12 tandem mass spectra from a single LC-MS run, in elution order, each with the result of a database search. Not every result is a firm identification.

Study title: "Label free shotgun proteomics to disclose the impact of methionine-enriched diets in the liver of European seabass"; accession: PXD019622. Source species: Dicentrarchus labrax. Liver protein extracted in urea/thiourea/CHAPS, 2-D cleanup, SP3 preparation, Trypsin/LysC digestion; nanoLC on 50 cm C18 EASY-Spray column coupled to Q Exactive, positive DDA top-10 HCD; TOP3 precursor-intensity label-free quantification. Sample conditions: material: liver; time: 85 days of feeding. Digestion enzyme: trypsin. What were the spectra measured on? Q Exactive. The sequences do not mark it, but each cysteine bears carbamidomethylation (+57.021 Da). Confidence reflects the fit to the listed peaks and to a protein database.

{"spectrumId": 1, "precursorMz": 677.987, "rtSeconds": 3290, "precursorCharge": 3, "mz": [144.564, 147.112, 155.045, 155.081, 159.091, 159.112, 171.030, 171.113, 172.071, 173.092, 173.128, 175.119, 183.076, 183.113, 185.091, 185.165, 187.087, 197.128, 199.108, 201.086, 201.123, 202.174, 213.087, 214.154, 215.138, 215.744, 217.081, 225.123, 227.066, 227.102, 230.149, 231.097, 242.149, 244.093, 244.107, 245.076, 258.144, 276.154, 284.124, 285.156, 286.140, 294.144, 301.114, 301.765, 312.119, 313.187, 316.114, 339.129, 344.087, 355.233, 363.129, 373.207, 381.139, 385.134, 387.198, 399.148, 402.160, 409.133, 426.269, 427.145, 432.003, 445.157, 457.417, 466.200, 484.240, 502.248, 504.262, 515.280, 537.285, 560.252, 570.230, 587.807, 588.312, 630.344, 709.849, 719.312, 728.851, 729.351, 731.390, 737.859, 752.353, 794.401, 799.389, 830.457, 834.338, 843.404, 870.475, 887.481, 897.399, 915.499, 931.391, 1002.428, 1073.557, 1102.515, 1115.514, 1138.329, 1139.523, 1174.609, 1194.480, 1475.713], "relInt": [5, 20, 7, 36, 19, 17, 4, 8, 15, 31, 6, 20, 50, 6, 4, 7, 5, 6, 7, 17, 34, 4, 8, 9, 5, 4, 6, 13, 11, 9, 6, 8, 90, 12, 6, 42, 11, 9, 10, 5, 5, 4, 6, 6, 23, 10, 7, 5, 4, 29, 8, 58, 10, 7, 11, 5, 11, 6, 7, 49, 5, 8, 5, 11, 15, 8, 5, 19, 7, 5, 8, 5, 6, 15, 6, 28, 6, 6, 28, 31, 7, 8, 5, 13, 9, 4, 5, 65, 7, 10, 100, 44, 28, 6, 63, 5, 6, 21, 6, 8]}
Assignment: unknown
A peptide near this m/z would explain some peaks: IQIAPDSGGMPDR/2 at m/z 678.83, with y1 175.119, b2 242.149, b3 355.233, y3 387.198, b4 426.269, y7 719.312, y8 834.338, y9 931.391, y10 1002.428, y11 1115.514

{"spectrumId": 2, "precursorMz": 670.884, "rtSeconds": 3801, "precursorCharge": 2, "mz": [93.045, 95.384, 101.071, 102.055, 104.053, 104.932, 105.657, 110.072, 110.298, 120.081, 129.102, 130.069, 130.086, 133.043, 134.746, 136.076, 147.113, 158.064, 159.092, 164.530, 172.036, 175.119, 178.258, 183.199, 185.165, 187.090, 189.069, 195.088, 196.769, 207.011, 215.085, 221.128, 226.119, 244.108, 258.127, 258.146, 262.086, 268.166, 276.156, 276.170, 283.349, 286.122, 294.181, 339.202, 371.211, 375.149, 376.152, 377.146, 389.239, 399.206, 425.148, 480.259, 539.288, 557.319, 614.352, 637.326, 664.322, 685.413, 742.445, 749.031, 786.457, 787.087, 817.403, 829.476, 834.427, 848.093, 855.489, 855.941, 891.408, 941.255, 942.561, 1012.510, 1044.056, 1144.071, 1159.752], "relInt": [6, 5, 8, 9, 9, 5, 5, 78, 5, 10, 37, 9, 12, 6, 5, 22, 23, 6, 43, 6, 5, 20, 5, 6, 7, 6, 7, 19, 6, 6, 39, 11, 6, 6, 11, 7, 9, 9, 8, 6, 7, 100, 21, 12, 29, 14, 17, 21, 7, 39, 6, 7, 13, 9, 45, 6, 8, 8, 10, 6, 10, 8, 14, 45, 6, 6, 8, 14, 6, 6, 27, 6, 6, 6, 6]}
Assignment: unknown

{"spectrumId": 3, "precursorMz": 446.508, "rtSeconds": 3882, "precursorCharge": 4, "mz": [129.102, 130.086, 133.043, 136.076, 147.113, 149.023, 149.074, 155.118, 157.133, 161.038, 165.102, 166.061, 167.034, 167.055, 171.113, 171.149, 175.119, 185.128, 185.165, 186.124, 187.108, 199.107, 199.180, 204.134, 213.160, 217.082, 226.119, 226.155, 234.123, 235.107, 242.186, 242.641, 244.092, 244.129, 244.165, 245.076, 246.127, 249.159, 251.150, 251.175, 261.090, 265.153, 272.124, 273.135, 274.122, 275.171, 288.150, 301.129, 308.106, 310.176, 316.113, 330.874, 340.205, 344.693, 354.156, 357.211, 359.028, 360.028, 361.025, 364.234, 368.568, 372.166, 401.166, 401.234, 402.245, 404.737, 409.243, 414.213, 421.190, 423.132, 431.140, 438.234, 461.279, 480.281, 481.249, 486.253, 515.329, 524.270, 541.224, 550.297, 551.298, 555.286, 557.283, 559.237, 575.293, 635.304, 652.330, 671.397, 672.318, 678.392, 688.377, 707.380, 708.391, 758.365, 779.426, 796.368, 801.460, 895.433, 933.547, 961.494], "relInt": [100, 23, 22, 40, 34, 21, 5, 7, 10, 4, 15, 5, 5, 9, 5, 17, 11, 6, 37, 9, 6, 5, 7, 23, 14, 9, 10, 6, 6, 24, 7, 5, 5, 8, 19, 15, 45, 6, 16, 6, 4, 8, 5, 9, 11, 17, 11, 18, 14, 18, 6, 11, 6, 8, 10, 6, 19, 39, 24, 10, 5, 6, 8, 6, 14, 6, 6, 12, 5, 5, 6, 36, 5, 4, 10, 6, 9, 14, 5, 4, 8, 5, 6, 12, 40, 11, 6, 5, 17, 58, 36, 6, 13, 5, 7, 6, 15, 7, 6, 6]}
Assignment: no confident match
A peptide near this m/z would explain some peaks: LKDEADFCIIHYAGK/4 at m/z 445.72, with y1 147.113, y2 204.134, b2 242.186, y3 275.171, b3 357.211, y4 438.234, b4 486.253, y5 575.293, b6 672.318, y6 688.377, y7 801.460, y8 961.494

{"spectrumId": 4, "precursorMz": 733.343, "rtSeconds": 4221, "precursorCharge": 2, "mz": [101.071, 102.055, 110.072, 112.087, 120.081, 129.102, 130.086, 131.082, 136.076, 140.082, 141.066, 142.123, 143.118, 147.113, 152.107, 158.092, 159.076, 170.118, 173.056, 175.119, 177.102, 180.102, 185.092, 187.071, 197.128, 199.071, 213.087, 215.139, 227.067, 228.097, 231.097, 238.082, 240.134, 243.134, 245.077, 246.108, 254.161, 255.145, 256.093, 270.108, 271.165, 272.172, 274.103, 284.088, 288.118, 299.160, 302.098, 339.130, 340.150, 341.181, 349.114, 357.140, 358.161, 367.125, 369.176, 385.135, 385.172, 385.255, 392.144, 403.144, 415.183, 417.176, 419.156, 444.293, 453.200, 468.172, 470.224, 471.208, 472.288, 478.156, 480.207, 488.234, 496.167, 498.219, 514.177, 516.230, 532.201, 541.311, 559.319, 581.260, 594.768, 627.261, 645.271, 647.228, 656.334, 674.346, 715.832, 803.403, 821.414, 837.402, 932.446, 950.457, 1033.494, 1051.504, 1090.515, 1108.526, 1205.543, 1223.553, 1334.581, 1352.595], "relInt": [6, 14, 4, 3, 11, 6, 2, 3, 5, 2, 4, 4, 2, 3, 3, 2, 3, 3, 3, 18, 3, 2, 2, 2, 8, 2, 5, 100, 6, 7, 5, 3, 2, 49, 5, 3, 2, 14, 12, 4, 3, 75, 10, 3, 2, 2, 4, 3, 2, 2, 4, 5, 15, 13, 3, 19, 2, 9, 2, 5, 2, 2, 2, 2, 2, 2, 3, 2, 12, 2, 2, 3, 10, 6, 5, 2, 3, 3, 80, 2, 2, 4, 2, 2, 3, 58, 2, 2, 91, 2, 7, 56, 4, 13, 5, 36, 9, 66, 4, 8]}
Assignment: no peptide assigned

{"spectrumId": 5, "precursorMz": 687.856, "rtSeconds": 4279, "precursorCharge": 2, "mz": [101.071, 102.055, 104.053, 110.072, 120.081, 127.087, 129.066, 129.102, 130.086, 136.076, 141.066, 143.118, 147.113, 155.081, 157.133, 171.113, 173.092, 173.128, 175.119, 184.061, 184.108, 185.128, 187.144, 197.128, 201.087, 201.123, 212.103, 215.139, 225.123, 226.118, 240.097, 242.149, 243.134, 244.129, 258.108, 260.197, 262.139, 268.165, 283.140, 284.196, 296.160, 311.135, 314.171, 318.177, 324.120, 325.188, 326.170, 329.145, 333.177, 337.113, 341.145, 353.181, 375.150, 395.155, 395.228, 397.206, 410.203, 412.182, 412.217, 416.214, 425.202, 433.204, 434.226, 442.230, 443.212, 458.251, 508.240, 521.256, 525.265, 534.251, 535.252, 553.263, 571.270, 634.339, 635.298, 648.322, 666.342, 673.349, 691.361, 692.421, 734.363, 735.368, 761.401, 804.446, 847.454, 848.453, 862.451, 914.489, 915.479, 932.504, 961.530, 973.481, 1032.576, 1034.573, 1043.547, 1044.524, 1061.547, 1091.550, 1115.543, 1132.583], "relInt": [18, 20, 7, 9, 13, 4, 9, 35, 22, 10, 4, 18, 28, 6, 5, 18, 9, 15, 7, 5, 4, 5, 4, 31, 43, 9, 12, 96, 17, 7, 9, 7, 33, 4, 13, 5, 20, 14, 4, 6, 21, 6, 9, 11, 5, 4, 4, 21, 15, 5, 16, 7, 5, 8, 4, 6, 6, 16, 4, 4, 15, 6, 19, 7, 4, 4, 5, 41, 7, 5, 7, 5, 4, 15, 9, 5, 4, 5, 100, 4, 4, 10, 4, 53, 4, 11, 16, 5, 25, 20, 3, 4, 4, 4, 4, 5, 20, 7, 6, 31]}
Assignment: unassigned

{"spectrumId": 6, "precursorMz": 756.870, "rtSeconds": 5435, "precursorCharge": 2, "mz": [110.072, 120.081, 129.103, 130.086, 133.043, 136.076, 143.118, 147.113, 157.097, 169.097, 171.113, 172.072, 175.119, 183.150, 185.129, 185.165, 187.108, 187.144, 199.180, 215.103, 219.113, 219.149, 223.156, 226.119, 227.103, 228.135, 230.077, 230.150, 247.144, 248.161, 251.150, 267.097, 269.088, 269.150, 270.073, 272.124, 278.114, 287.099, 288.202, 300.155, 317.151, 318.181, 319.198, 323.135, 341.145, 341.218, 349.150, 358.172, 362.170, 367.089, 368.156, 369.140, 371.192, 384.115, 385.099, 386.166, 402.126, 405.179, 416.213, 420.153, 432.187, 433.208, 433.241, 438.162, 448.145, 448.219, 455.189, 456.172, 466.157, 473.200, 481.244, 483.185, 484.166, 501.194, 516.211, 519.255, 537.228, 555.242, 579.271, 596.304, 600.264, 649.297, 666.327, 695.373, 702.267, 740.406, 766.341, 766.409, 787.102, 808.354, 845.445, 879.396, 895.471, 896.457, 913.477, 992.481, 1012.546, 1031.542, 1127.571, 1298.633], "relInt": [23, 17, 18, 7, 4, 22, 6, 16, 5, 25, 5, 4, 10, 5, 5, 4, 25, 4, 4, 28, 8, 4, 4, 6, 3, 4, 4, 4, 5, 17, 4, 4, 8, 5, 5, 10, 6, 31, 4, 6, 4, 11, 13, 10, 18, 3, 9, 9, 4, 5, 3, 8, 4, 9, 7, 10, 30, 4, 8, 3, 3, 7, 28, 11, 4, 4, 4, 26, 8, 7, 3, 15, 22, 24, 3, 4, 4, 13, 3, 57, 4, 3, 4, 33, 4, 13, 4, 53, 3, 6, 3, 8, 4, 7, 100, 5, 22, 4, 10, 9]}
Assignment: no confident match

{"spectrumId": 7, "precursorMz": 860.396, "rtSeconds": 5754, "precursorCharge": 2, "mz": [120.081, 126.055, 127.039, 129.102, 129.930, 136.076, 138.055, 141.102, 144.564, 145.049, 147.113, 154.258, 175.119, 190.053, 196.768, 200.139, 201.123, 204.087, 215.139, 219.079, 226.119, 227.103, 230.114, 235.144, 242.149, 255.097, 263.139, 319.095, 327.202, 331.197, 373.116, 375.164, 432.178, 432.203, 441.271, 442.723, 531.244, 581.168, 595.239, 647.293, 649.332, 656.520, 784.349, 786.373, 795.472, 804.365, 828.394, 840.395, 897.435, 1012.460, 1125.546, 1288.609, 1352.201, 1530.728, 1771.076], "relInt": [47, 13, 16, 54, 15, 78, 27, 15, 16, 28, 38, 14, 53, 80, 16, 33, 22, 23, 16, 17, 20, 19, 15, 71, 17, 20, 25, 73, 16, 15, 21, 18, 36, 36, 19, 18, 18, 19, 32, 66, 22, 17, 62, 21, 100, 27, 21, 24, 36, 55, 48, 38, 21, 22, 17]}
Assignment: no peptide assigned

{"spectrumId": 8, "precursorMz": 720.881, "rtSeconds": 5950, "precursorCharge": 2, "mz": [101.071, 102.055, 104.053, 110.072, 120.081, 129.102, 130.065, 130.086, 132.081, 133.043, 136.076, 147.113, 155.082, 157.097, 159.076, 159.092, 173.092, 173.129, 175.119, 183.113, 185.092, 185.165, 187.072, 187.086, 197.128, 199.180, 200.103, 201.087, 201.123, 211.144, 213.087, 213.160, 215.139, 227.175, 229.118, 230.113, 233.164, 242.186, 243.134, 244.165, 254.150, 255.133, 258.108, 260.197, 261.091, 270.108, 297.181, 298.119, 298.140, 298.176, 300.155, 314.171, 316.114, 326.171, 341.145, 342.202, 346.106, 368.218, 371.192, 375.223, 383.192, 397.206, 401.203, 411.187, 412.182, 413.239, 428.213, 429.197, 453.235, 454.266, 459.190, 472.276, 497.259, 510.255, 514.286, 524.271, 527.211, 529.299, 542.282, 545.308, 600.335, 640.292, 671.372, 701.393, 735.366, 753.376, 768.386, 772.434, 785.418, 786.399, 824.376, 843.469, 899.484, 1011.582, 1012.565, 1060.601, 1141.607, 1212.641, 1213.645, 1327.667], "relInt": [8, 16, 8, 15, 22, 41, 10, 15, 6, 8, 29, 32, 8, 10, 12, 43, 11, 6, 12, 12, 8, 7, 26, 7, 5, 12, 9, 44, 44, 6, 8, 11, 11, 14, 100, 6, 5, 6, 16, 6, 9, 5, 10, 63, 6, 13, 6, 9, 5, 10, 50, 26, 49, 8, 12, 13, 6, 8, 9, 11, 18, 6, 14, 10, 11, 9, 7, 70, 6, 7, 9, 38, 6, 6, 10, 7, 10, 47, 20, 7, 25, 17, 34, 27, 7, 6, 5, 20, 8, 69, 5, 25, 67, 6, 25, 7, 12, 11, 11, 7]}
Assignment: unknown

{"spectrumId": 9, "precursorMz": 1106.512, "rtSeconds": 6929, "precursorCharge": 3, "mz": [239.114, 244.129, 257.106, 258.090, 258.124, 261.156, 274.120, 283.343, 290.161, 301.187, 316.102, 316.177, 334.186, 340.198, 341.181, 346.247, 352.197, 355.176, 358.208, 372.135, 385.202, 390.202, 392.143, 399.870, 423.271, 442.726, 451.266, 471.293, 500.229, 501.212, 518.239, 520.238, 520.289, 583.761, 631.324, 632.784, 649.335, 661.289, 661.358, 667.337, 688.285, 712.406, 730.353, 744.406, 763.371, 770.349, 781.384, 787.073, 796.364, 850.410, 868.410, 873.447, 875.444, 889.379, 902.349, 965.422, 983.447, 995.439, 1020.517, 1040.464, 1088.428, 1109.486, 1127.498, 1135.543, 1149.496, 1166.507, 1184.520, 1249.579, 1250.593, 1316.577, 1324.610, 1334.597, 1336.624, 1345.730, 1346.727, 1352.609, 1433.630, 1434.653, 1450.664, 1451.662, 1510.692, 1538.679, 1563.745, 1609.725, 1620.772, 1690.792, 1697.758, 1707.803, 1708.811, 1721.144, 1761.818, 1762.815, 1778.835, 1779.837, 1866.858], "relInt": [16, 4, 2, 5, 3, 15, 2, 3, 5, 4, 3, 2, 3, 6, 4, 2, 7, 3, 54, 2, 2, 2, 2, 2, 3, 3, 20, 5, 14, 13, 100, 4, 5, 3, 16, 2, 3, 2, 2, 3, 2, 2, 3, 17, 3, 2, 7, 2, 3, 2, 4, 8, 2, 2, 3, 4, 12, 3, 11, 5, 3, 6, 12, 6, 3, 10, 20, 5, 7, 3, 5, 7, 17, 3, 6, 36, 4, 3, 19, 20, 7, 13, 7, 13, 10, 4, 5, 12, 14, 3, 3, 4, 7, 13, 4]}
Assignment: not identified

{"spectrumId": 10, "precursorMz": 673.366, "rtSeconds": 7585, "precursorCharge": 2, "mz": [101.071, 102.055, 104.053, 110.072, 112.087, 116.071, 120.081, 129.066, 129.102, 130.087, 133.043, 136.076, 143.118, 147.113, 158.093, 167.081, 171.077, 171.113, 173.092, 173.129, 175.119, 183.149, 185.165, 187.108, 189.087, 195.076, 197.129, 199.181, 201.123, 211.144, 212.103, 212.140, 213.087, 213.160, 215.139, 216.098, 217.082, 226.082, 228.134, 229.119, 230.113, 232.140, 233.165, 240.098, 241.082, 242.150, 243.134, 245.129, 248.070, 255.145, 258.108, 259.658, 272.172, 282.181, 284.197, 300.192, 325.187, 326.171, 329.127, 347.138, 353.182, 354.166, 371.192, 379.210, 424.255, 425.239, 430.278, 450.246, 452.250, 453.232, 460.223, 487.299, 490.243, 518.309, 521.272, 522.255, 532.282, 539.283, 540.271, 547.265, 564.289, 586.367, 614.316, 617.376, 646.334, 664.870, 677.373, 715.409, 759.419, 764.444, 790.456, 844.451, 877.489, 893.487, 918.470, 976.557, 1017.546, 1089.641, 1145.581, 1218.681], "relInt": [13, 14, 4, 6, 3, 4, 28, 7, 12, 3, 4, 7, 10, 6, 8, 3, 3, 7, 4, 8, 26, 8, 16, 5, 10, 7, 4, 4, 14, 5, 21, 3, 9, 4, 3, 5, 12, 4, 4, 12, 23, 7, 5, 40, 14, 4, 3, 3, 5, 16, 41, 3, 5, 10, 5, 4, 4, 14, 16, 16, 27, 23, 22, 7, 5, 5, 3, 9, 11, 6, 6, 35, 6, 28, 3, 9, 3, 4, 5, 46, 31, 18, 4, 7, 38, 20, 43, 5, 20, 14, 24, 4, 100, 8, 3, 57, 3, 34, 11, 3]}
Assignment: no peptide assigned
A peptide near this m/z would explain some peaks: VEVGFKDIDAAILVGSMPR/3 at m/z 673.03, with y1 175.119, b2 229.119, y2 272.172, y4 490.243, y5 547.265, y6 646.334, y7 759.419, b11 1145.581

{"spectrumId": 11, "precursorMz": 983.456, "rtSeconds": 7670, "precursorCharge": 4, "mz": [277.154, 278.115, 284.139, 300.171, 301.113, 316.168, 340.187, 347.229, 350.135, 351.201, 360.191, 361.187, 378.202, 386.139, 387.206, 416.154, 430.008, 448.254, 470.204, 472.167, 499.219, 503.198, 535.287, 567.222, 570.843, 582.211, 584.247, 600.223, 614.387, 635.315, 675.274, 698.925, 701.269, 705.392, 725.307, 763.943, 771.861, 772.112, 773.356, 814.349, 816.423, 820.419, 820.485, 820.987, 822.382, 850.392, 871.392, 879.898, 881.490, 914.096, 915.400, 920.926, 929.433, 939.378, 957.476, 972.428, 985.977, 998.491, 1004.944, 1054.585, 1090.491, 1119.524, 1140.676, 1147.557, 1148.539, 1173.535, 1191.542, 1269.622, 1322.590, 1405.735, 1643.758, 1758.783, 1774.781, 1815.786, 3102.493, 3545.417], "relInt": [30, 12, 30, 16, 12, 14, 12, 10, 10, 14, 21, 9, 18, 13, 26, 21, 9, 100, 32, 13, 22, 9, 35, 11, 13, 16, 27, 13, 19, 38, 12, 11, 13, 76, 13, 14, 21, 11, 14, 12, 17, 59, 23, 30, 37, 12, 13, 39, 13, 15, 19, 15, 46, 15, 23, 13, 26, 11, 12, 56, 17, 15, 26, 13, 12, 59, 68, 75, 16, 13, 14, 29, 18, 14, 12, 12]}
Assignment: none found

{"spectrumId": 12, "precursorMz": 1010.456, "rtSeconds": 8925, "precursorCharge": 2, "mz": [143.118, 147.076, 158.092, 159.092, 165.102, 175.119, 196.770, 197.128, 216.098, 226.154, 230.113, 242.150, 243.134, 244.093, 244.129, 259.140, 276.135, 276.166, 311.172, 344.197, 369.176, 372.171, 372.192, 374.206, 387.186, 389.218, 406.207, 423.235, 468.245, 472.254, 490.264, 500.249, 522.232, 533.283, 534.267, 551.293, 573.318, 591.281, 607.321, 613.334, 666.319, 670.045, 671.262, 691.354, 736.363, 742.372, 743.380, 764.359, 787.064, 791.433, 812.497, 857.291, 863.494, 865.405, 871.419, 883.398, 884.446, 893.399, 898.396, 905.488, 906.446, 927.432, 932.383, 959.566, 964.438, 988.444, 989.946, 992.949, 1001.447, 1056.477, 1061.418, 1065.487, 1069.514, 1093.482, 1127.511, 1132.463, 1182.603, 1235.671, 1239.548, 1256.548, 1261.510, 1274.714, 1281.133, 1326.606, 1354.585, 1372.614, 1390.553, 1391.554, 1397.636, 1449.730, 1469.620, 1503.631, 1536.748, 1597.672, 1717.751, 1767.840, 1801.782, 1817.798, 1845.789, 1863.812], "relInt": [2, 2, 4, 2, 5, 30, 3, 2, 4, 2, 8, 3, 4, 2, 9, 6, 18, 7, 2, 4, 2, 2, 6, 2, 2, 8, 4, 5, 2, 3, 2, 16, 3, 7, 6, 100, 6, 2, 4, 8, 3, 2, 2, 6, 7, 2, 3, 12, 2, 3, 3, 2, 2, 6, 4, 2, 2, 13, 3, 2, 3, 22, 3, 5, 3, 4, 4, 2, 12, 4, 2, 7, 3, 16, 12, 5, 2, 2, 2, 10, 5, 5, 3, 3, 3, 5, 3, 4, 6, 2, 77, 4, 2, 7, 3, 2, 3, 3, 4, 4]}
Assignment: no confident match